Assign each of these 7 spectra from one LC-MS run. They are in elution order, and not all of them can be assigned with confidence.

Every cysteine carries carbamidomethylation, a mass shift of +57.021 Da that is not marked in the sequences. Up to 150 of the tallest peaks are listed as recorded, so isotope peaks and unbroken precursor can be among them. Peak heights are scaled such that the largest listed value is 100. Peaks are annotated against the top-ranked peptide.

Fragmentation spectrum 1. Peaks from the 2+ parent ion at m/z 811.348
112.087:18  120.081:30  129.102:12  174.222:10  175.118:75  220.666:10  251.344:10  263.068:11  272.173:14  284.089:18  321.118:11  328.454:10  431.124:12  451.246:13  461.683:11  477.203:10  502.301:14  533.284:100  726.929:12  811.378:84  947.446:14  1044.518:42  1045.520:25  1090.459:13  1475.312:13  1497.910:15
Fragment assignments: y1 (175.118) | y4 (502.301) | y8 (947.446) | y9 (1044.518) | b3-H2O (284.089) | b4-H2O (431.124) | imm. R-NH3 (112.087) | y9 13C (1045.520)
Rank 1: EGDM(+15.99)EPGMQEVLDR
Probability: 0.90
Calculated mass: 1620.6760 Da | Explained intensity: 36% | Species: Chlamydomonas reinhardtii

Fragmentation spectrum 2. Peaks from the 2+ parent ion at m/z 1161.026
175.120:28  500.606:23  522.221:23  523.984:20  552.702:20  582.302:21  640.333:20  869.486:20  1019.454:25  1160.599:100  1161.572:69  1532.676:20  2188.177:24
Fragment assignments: y1 (175.120) | y9 (1019.454) | b14 (1532.676)
Rank 1: MALAECLAAQQDTEGAEGHYR
Probability: 0.60

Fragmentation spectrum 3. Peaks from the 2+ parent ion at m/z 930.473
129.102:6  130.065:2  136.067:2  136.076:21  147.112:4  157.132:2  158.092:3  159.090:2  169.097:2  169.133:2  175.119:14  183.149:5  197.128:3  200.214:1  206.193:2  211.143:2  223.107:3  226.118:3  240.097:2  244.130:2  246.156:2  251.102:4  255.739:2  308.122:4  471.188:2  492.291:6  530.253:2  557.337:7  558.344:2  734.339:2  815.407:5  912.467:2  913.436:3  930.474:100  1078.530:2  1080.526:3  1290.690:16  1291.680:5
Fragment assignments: y1 (175.119) | y2 (246.156) | y5 (557.337) | y9 (1080.526) | y11 (1290.690) | b2 (251.102) | b4 (471.188) | y1-NH3 (158.092) | a2 (223.107) | prec++ (930.474) | internal VP-CO (169.133) | internal PI-CO (183.149) | internal VP (197.128) | internal PI (211.143) | internal SYG (308.122) | imm. Y (136.076) | y5 13C (558.344)
Rank 1: YSYGVPIEEQHPITAR
Probability: 0.90
Calculated mass: 1858.9214 Da | Explained intensity: 77% | Species: Chlamydomonas reinhardtii

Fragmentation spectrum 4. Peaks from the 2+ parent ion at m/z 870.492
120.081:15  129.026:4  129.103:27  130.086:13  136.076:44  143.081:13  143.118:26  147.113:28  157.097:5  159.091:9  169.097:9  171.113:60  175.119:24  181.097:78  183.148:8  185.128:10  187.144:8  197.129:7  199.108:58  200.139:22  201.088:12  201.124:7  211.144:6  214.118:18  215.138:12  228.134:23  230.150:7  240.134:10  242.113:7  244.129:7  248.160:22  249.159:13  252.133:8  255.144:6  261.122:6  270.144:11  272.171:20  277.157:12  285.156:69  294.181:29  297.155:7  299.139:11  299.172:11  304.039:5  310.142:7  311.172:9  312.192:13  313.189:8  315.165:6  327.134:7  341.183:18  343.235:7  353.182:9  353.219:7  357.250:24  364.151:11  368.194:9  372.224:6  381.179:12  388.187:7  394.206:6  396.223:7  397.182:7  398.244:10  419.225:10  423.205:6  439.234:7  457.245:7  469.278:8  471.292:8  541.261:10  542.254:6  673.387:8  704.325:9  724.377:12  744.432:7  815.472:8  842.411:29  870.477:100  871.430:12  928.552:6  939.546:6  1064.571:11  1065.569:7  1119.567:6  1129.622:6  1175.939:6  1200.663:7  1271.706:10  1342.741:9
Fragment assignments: y1 (147.113) | y3 (357.250) | y4 (471.292) | y6 (673.387) | y7 (744.432) | y8 (815.472) | y9 (928.552) | y11 (1129.622) | y12 (1200.663) | y13 (1271.706) | y14 (1342.741) | b2 (171.113) | b3 (285.156) | b4 (398.244) | b5 (469.278) | y1-H2O (129.103) | y1-NH3 (130.086) | a2 (143.118) | internal AAA (214.118) | internal AAT (244.129) | internal NSL-H2O (297.155) | internal NIA (299.172) | internal NSL (315.165) | internal ATTN (388.187)
Rank 1: AVNIAAANSLAATTNPLK
Probability: 0.99
Calculated mass: 1738.9577 Da | Explained intensity: 30%

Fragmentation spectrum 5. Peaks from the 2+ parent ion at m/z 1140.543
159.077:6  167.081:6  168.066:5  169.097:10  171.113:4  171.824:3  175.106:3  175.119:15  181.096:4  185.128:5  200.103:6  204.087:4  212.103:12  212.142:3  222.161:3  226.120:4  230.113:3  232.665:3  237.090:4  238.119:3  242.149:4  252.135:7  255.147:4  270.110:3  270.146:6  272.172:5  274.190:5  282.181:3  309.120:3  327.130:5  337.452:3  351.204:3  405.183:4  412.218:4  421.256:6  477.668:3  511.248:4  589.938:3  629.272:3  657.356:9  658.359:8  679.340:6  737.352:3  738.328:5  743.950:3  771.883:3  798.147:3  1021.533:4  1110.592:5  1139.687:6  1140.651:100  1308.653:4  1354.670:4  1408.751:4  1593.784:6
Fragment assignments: y1 (175.119) | y2 (274.190) | y3 (421.256) | y7 (737.352) | y10 (1110.592) | y14++ (771.883) | b2 (200.103) | y12-CH4SO (1308.653) | y15-CH4SO (1593.784)
Rank 1: AQQSAHDAVM(+15.99)DFILSGGDFVR
Probability: 0.85
Calculated mass: 2279.0641 Da | Explained intensity: 15%

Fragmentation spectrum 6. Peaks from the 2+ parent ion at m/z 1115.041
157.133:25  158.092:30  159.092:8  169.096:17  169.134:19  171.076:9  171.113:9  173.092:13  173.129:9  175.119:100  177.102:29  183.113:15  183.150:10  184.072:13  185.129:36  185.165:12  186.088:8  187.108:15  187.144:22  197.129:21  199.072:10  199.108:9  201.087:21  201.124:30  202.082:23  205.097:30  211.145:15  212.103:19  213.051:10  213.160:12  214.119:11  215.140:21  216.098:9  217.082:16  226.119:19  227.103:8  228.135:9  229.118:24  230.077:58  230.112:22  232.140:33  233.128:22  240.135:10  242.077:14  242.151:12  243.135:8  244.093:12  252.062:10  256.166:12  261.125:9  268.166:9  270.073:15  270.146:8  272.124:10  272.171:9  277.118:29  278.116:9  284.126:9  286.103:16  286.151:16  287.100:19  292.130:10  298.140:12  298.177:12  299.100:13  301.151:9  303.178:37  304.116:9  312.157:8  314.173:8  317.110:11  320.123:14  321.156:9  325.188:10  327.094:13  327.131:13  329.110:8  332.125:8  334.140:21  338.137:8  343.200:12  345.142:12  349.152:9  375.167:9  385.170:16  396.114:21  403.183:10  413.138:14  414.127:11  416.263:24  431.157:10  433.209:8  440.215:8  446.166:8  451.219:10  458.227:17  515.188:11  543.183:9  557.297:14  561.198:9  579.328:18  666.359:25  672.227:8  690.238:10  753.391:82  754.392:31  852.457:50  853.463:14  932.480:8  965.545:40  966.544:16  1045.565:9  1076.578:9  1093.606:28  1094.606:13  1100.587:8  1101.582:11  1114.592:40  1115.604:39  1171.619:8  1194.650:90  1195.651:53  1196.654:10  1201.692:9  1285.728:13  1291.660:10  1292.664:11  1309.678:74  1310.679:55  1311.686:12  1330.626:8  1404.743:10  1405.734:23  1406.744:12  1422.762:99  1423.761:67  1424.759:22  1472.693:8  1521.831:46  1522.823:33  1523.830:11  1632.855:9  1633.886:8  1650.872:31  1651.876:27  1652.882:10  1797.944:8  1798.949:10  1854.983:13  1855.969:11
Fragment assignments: y1 (175.119) | y2 (232.140) | y3 (303.178) | y4 (416.263) | y5 (579.328) | y6 (666.359) | y7 (753.391) | y8 (852.457) | y9 (965.545) | y10 (1093.606) | y11 (1194.650) | y12 (1309.678) | y13 (1422.762) | y14 (1521.831) | y15 (1650.872) | y16 (1797.944) | b2 (230.077) | b3 (287.100) | b5 (431.157) | y1-NH3 (158.092) | y3-NH3 (286.151) | y10-NH3 (1076.578) | y12-H2O (1291.660) | y12-NH3 (1292.664) | y13-H2O (1404.743) | y13-NH3 (1405.734) | y15-H2O (1632.855) | b2-NH3 (213.051) | b3-NH3 (270.073) | b5-H2O (413.138) | b5-NH3 (414.127) | b6-NH3 (561.198) | b7-NH3 (690.238) | a2 (202.082) | internal LA-CO (157.133) | internal VS-H2O (169.096) | internal GF-CO (177.102) | internal LA (185.129) | internal VL-CO (185.165) | internal VS (187.108) | internal DT-H2O (199.072) | internal EV-CO (201.124) | internal GF (205.097) | internal TQ-H2O (212.103) | internal VL (213.160) | internal DT (217.082) | internal EV (229.118) | internal TQ (230.112) | internal QL (242.151) | internal FE (277.118) | internal SGF (292.130) | internal DGSG (317.110) | internal SSY-H2O (320.123) | internal TQL-H2O (325.188) | internal DTQ-H2O (327.131) | internal GFE (334.140) | internal SSY (338.137) | internal TQL (343.200) | internal DTQ (345.142) | internal GSGF (349.152) | internal GFEV (433.209) | internal SSYL (451.219) | internal LDTQ (458.227) | y7 13C (754.392) | y8 13C (853.463) | y9 13C (966.544) | y10 13C (1094.606) | y11 13C (1195.651) | y11 13C2 (1196.654) | y12 13C (1310.679) | y12 13C2 (1311.686) | y13-NH3 13C (1406.744) | y13 13C (1423.761) | y13 13C2 (1424.759) | y14 13C (1522.823) | y14 13C2 (1523.830) | y15 13C (1651.876) | y15 13C2 (1652.882) | y16 13C (1798.949)
Rank 1: NDGSGFEVLDTQLVSSYLAGR isolated at M+1
Probability: 0.99
Calculated mass: 2227.0757 Da | Explained intensity: 70% | Species: Chlamydomonas reinhardtii

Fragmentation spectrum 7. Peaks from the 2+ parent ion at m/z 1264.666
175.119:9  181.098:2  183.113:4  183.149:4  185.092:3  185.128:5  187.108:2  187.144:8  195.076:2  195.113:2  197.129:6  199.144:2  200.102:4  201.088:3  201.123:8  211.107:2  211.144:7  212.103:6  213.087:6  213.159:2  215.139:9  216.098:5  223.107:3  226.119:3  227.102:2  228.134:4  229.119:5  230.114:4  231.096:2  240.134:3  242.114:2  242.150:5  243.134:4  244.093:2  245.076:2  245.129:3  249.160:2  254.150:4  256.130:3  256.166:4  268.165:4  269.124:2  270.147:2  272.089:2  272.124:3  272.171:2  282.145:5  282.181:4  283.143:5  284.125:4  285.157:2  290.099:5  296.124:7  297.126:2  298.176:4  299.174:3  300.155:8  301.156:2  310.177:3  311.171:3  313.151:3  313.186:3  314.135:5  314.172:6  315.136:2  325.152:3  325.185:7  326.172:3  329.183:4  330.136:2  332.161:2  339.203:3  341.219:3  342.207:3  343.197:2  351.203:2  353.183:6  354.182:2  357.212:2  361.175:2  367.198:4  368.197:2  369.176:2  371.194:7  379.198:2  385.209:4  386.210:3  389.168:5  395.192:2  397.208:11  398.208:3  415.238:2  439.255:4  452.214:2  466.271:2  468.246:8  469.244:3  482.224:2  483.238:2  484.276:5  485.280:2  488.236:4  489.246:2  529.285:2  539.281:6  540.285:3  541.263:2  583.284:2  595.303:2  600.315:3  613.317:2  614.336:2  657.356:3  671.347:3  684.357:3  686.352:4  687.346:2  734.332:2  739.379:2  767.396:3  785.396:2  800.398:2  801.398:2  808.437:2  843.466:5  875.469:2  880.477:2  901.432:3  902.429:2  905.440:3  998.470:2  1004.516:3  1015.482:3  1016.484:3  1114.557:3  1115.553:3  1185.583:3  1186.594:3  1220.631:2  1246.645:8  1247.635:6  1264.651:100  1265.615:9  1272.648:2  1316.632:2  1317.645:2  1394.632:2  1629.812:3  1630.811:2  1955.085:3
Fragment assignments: y2 (310.177) | y3 (397.208) | y4 (468.246) | y5 (539.281) | y6 (686.352) | y7 (800.398) | y8 (901.432) | y9 (1015.482) | y10 (1114.557) | y11 (1185.583) | y12 (1316.632) | b2 (229.119) | b3 (300.155) | b4 (371.194) | b5 (484.276) | b6 (613.317) | b7 (684.357) | b8 (785.396) | y3-H2O (379.198) | y9-NH3 (998.470) | b2-H2O (211.107) | b3-H2O (282.145) | b4-H2O (353.183) | b5-H2O (466.271) | b6-H2O (595.303) | b8-H2O (767.396) | b9-H2O (880.477) | a2 (201.123) | a4 (343.197) | internal AAS-H2O (212.103) | internal AAS (230.114) | internal VAA (242.150) | internal AAL (256.166) | internal AVN (285.157) | internal LAQ (313.186) | internal ALE (314.172) | internal ATLA (357.212) | internal AALE (385.209) | internal LMAV (415.238) | b3 13C (301.156) | y3 13C (398.208) | b5 13C (485.280) | y5 13C (540.285) | y7 13C (801.398) | y8 13C (902.429) | y9 13C (1016.484) | y10 13C (1115.553) | y11 13C (1186.594) | y12 13C (1317.645)
Rank 1: EVAALEATLAQLMAVNTNFAASYK isolated at M+2
Probability: 0.80
Other contenders: EVAALEATLAQ(+0.98)LMAVNTNFAASYK isolated at M+1, probability 0.20

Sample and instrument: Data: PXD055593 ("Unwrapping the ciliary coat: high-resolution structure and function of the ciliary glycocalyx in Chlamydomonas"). Taxonomy: Chlamydomonas reinhardtii. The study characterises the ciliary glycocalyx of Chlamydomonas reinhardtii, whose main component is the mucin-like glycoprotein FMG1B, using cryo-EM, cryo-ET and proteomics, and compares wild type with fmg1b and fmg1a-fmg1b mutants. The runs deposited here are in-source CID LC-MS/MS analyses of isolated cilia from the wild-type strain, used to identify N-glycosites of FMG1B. Proteolytic enzyme: trypsin. Fragmentation was carried out by HCD, with Q Exactive HF as the instrument.